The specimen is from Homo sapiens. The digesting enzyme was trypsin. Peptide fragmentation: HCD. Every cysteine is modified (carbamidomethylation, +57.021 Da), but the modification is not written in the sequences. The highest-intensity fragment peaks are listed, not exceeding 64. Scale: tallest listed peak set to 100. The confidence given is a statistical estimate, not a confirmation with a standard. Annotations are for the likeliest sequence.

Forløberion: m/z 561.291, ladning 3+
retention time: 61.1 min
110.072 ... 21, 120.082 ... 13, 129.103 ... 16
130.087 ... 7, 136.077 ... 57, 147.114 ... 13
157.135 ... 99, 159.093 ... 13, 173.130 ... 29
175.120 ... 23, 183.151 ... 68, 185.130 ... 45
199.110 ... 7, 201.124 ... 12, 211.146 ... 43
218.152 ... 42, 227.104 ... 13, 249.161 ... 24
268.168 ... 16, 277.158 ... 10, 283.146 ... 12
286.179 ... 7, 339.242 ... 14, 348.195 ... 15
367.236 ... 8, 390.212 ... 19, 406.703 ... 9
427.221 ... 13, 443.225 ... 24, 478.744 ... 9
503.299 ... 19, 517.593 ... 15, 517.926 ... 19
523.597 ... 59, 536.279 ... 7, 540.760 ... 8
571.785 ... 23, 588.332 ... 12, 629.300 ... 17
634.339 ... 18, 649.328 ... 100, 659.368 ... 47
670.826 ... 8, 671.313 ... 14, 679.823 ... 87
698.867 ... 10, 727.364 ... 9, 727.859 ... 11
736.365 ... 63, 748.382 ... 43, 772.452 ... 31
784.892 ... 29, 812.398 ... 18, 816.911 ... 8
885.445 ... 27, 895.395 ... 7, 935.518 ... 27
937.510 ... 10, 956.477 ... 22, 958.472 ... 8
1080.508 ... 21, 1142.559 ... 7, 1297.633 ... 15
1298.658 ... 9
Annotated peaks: 110.072 H immonium; 159.093 W immonium; 175.120 y1; 183.151 a2; 211.146 b2; 390.212 y3; 427.221 internal PLTD; 443.225 y7++; 478.744 y8++; 503.299 y4; 523.597 y13+++; 571.785 y9++; 629.300 y10++; 634.339 y5; 671.313 y11-NH3++; 679.823 y11++; 727.364 y12-H2O++; 727.859 y12-H2O++ M+1; 736.365 y12++; 748.382 y6; 784.892 y13++; 885.445 y7; 956.477 y8; 1142.559 y9
Proposed peptide: LPLTDWAHNMLSQR [99%]
Modified residues: none
Calculated mass: 1680.8406 Da
Backbone bonds with an ion: 12 of 13
Protein match: Inositol 1,4,5-trisphosphate receptor-interacting protein-like 1 (ITPRIPL1, Q6GPH6)
Species: Homo sapiens
Measured neutral mass: 1680.851 Da
Order taken from the database: S12-Q13